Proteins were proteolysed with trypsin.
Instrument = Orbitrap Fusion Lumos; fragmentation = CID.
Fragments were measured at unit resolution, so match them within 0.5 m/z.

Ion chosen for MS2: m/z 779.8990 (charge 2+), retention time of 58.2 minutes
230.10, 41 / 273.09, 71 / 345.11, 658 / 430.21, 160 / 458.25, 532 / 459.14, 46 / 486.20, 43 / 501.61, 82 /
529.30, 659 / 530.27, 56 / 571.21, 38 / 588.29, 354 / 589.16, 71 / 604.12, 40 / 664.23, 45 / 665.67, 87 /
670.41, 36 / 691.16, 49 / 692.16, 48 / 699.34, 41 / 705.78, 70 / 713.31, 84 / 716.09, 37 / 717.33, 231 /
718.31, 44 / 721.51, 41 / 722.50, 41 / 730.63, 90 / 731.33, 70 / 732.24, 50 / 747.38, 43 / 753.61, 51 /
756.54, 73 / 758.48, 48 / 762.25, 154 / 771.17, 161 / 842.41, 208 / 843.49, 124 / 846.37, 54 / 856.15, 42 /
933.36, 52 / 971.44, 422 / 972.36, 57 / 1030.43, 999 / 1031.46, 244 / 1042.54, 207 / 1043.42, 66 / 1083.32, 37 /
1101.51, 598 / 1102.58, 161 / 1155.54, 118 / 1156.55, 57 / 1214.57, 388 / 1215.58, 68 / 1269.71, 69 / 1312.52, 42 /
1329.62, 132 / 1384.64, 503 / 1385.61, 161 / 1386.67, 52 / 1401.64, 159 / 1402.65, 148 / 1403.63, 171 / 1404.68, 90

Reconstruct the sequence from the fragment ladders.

Charge 2+ and m/z 779.8990 put the neutral mass of the precursor at 1557.783 Da.

y ladder (C-terminus first), start = water + proton (19.018):
y? 588.29: +569.27 = an unresolved gap
y? 717.33: +129.04 = E
y? 846.37: +129.04 = E
y? 933.36: +86.99 = S
y? 1030.43: +97.07 = P
y? 1101.51: +71.08 = A
y? 1214.57: +113.06 = L/I
Mass difference, last y ion to MH+: 344.22 = D with the terminal +229.16

The b ions, taken from the N-terminus, build up from a proton (1.007):
b1 345.11: +344.10 = D with the terminal +229.16
b2 458.25: +113.14 = L/I
b3 529.30: +71.05 = A
b5 713.31: +184.01 = a gap consistent with A + L/I, or P + S
b6 842.41: +129.10 = E
b7 971.44: +129.03 = E
b8 1042.54: +71.10 = A
b9 1155.54: +113.00 = L/I
b10 1269.71: +114.17 = N
b11 1384.64: +114.93 = D
MH+ minus water minus the last b ion: 156.14 = R

Peptide: (+229.16)-DIAPSEEAINDR | calculated mass: 1557.784 Da. Note that the steps do not separate L from I.

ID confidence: near certain
Ions assigned: 588.29 is y5; 717.33 is y6; 846.37 is y7; 933.36 is y8; 1030.43 is y9; 1101.51 is y10; 1214.57 is y11; 345.11 is b1; 458.25 is b2; 529.30 is b3; 713.31 is b5; 842.41 is b6; 971.44 is b7; 1042.54 is b8; 1155.54 is b9; 1269.71 is b10; 1384.64 is b11; 273.09 is y2-NH3; 571.21 is y5-NH3; 699.34 is y6-H2O; 430.21 is a2; 771.17 is p-H2O²⁺; 459.14 is b2 iso1; 530.27 is b3 iso1; 589.16 is y5 iso1; 718.31 is y6 iso1; 843.49 is b6 iso1; 972.36 is b7 iso1; 1031.46 is y9 iso1; 1043.42 is b8 iso1; 1102.58 is y10 iso1; 1156.55 is b9 iso1; 1215.58 is y11 iso1; 1385.61 is b11 iso1